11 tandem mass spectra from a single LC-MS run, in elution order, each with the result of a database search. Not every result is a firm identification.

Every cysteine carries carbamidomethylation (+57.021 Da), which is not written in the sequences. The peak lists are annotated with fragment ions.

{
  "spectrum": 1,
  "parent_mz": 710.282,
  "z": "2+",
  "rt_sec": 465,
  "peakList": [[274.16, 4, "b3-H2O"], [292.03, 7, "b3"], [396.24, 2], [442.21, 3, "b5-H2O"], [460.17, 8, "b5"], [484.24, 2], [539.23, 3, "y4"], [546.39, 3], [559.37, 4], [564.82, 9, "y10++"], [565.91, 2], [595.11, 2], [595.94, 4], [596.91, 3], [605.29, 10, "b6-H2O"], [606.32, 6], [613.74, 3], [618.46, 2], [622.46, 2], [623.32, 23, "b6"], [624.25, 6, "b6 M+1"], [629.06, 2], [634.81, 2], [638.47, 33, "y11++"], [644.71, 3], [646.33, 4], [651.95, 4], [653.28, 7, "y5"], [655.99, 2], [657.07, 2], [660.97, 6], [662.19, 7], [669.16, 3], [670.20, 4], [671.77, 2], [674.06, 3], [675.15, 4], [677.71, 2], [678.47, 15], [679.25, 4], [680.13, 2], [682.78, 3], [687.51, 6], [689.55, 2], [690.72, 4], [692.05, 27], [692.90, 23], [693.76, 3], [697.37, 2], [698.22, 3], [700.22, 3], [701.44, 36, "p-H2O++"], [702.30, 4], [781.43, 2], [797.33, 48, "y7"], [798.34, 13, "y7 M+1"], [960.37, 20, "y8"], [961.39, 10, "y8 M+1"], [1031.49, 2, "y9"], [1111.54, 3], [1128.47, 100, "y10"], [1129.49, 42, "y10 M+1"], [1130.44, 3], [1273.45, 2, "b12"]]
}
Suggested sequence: GSM[Oxidation]PAYSGNNM[Dioxidation]DK 85% or none of these 15%
Calculated mass: 1418.5442 Da | Cleavages seen: 8 of 12 | Source protein: Plasma membrane ascorbate-dependent reductase CYBRD1 (CYBRD1, Q53TN4)

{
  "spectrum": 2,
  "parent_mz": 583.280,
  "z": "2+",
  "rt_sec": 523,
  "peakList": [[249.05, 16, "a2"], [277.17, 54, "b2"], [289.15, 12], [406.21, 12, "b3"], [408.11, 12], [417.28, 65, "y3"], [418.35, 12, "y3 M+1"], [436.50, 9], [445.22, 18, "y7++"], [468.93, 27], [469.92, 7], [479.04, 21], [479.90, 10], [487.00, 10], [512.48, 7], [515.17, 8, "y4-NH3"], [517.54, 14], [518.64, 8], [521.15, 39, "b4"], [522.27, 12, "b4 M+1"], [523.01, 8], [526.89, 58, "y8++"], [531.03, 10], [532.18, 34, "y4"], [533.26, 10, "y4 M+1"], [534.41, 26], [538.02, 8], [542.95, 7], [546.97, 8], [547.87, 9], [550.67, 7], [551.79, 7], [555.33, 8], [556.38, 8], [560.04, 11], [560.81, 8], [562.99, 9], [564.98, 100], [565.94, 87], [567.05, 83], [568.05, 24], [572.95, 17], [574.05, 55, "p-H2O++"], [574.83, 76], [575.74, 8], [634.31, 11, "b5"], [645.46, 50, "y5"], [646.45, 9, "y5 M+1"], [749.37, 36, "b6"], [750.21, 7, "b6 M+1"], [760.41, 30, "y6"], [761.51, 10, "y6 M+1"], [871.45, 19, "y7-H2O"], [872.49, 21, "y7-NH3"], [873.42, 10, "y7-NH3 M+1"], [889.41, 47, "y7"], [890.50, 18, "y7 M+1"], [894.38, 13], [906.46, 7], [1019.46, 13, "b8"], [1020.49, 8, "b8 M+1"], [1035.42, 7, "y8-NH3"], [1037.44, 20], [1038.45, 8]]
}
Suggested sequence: LM[Dioxidation]EDLDRNK 90%
Calculated mass: 1164.5445 Da | Cleavages seen: 7 of 8 | Source protein: Protein S100-A6 (S100A6, P06703)

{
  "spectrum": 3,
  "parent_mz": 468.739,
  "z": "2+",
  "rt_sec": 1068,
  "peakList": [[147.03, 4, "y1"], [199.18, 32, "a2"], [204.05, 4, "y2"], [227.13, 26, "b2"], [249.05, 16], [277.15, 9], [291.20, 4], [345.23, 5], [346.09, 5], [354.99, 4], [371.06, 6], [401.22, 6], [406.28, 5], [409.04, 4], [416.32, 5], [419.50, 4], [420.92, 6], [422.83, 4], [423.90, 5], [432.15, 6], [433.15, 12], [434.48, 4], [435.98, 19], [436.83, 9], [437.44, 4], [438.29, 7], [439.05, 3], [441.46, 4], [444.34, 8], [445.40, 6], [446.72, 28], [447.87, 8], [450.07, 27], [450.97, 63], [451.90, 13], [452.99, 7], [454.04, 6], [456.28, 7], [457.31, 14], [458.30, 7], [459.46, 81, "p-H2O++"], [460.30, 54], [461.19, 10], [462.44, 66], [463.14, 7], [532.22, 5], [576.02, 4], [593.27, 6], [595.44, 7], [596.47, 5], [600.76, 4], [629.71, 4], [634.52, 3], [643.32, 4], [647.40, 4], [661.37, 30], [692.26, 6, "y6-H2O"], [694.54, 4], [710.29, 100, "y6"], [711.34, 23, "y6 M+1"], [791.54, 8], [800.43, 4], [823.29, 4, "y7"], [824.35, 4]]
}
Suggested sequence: LIDEM[Dioxidation]VGK 90%
Calculated mass: 935.4634 Da | Cleavages seen: 4 of 7 | Source protein: Protein XRP2 (RP2, O75695)

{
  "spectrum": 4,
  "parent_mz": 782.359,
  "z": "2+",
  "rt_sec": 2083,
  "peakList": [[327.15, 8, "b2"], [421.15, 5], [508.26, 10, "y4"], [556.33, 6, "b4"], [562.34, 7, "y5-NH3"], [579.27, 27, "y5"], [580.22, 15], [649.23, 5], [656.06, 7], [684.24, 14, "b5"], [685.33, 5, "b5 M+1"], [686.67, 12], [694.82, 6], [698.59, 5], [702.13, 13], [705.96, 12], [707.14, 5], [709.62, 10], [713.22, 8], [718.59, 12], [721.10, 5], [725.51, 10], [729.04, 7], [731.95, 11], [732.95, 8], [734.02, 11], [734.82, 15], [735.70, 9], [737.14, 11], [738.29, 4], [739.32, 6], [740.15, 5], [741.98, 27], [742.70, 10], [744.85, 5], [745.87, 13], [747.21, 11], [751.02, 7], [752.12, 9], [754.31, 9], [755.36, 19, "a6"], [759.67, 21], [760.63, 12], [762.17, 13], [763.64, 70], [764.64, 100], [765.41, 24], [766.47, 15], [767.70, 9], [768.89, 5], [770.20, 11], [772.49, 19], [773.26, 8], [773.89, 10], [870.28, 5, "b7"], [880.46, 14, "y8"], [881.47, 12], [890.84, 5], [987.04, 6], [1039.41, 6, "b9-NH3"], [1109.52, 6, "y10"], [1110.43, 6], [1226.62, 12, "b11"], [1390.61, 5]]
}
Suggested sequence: M[Dioxidation]YQTQVSDAGLYR 90%
Calculated mass: 1562.7035 Da | Cleavages seen: 8 of 12 | Source protein: Prostaglandin F2 receptor negative regulator (PTGFRN, Q9P2B2)

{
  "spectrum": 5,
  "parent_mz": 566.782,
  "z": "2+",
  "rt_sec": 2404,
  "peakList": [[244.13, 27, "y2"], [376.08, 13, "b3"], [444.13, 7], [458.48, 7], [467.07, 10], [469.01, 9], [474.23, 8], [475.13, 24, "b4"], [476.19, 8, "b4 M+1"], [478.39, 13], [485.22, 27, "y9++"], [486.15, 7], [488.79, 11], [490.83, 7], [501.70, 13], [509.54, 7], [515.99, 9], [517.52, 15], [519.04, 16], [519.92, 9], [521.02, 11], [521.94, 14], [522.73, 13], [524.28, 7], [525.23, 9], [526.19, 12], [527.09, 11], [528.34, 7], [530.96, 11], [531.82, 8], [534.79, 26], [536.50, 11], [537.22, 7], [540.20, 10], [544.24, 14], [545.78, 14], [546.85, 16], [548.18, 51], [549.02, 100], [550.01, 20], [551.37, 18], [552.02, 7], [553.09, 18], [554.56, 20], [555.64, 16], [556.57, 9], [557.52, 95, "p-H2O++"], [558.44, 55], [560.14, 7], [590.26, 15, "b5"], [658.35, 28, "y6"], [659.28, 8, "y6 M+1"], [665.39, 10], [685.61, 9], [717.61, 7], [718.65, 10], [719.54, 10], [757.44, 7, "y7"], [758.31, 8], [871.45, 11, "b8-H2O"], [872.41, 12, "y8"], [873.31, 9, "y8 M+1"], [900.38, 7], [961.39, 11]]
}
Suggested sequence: M[Dioxidation]PDVDISVPK 90%
Calculated mass: 1131.5482 Da | Cleavages seen: 6 of 9 | Source protein: Neuroblast differentiation-associated protein AHNAK (AHNAK, Q09666)

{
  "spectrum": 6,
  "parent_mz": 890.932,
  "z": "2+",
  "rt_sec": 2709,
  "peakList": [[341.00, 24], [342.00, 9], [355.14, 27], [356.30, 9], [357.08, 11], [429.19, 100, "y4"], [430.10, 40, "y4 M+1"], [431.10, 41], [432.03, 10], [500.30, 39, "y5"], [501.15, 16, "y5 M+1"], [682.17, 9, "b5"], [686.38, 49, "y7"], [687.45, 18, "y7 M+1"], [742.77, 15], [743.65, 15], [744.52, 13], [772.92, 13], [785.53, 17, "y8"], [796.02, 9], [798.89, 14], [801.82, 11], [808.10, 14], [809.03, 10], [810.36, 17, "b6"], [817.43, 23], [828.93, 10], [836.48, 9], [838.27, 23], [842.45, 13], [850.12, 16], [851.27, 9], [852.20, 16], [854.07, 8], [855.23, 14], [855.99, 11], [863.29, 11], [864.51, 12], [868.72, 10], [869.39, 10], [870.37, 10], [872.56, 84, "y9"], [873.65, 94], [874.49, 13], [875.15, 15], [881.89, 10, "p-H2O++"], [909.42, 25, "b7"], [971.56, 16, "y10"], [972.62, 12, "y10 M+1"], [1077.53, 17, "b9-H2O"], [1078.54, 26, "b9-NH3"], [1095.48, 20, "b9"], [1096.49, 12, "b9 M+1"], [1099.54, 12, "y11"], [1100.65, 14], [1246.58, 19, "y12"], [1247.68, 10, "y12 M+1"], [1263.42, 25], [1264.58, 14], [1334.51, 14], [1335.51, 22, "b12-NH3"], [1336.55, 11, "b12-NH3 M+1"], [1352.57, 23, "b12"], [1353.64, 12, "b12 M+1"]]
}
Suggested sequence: NM[Dioxidation]EQFQVSVSVAPNAK 85% or none of these 15%
Calculated mass: 1779.8461 Da | Cleavages seen: 8 of 15 | Source protein: Inter-alpha-trypsin inhibitor heavy chain H4 (ITIH4, Q14624)

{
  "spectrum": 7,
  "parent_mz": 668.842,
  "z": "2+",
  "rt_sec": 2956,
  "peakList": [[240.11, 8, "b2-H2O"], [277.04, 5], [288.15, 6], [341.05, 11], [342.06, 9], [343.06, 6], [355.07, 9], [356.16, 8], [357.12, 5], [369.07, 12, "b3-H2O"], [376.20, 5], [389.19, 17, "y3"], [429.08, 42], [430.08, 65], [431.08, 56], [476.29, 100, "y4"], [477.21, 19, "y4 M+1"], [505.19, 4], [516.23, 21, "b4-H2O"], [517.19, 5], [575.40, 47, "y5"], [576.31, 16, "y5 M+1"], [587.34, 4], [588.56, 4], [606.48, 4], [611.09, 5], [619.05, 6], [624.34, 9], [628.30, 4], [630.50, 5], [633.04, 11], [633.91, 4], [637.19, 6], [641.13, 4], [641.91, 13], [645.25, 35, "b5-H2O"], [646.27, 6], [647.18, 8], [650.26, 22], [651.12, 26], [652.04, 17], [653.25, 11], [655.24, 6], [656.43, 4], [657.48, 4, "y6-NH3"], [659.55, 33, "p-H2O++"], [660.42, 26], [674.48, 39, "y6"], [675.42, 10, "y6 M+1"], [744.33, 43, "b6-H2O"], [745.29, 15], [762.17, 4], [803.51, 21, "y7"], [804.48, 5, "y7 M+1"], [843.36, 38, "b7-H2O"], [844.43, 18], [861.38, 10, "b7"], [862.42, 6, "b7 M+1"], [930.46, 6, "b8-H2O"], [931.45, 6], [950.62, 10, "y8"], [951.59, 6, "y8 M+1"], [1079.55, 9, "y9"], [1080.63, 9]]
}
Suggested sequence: EQEFEVVSTLR 99%
Calculated mass: 1335.6670 Da | Cleavages seen: 7 of 10 | Source protein: Platelet-derived growth factor receptor beta (PDGFRB, P09619) | Termini: one end was not made by the enzyme

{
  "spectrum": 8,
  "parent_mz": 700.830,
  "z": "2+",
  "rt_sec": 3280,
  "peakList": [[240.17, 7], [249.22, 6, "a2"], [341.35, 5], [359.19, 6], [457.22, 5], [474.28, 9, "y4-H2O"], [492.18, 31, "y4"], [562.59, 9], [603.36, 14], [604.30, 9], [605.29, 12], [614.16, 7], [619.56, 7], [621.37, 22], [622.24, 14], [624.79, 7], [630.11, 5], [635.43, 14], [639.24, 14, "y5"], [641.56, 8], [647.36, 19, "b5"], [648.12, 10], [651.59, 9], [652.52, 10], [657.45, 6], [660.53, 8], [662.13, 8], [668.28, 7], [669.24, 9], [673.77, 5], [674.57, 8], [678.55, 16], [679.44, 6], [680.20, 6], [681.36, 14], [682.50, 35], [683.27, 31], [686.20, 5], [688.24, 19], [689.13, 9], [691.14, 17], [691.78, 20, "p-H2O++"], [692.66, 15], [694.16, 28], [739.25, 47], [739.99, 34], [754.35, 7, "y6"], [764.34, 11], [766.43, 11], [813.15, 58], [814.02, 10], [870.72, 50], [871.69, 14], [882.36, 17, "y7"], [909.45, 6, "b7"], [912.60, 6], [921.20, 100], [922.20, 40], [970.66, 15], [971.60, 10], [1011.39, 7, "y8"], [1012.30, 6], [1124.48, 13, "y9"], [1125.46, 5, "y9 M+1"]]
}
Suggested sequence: YLLEQDFPGM[Dioxidation]R 40% or none of these 60%

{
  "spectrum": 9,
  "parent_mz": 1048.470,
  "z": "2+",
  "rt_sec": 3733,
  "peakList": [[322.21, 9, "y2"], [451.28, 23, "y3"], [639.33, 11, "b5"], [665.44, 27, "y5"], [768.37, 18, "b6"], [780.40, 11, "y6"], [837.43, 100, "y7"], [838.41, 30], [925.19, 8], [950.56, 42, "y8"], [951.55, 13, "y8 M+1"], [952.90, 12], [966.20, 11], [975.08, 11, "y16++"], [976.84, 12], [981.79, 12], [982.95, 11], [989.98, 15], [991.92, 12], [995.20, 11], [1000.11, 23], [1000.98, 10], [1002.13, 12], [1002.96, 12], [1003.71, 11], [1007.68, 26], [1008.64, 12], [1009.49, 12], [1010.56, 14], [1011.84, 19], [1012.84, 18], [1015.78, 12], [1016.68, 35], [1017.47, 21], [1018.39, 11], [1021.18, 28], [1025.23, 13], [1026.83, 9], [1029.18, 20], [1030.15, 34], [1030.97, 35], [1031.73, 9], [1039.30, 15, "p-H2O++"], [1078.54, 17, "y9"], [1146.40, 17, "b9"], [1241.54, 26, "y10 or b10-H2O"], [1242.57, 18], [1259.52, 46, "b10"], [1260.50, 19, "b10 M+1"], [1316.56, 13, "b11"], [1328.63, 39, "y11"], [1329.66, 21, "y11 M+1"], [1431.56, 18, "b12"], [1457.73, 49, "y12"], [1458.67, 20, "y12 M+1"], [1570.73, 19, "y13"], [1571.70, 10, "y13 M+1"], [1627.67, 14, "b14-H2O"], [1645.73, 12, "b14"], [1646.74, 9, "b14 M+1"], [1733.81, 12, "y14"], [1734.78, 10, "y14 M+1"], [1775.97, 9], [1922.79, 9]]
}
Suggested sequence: M[Oxidation]SQYLESM[Dioxidation]QIGDTIEFR 90%
Calculated mass: 2094.9238 Da | Cleavages seen: 12 of 16 | Source protein: NADH-cytochrome b5 reductase 3 (CYB5R3, P00387)

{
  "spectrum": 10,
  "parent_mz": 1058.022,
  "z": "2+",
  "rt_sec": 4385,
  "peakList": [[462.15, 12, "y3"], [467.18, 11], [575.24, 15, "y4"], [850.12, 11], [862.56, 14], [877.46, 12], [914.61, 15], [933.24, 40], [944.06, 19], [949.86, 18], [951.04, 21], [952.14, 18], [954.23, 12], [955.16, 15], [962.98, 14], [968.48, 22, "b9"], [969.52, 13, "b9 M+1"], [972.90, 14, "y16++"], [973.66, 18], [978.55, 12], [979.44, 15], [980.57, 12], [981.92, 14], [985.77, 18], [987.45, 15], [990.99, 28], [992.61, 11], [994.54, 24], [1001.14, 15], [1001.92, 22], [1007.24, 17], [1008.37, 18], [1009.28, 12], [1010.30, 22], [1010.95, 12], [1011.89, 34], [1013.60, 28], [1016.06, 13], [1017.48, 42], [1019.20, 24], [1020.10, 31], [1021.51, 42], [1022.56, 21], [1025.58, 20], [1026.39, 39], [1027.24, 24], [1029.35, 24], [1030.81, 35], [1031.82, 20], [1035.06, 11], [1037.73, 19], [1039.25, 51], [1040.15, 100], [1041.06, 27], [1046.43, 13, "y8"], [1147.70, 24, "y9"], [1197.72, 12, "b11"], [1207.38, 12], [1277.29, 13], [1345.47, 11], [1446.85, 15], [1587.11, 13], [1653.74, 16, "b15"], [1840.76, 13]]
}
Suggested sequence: AVIGSTYM[Dioxidation]LTQDEVLWEK 40% or none of these 60%

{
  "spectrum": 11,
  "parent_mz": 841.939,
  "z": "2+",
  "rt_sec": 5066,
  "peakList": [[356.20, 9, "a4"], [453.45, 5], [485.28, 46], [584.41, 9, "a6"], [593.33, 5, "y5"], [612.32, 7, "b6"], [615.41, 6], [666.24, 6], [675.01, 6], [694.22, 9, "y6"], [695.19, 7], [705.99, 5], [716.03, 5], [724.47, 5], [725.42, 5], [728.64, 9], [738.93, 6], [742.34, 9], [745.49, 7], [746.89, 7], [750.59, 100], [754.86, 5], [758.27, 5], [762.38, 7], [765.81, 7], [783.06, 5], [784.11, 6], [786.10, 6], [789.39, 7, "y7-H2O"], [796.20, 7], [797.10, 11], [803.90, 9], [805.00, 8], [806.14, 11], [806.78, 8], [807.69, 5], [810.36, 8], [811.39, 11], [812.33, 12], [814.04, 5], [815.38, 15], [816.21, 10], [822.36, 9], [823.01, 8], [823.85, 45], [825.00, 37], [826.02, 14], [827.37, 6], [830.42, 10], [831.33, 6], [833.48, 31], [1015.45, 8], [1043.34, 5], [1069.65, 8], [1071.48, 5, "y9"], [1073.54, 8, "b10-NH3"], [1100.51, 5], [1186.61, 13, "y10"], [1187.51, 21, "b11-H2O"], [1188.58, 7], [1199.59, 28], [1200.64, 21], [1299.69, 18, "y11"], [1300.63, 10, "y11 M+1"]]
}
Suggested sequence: VGNIIDTM[Dioxidation]ITDAFLK 90%
Calculated mass: 1681.8597 Da | Cleavages seen: 5 of 14 | Source protein: Deoxynucleoside triphosphate triphosphohydrolase SAMHD1 (SAMHD1, Q9Y3Z3)

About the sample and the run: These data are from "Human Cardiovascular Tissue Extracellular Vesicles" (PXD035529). The study characterises the proteome of tissue-entrapped extracellular vesicles from human cardiovascular tissues to understand their role in vascular and valvular calcification. Vesicles were isolated from carotid arteries (endarterectomy tissue) and aortic valves, both normal and diseased, by enzymatic digestion, serial ultracentrifugation and density-gradient separation. Tissue enzymatic digestion, serial (ultra)centrifugation, iodixanol density-gradient EV isolation; peptides on Easy-nLC1000 with C18 trap and EASY-Spray column, 90 min gradient, Orbitrap Fusion Lumos, CID ion-trap MS/MS, iodixanol mass excluded. The sample: organism: Homo sapiens; material: aortic valve tissue extracellular vesicles. Protease: trypsin. Acquired on Orbitrap Fusion Lumos with CID. Expect fragment mass errors of up to 0.5 m/z.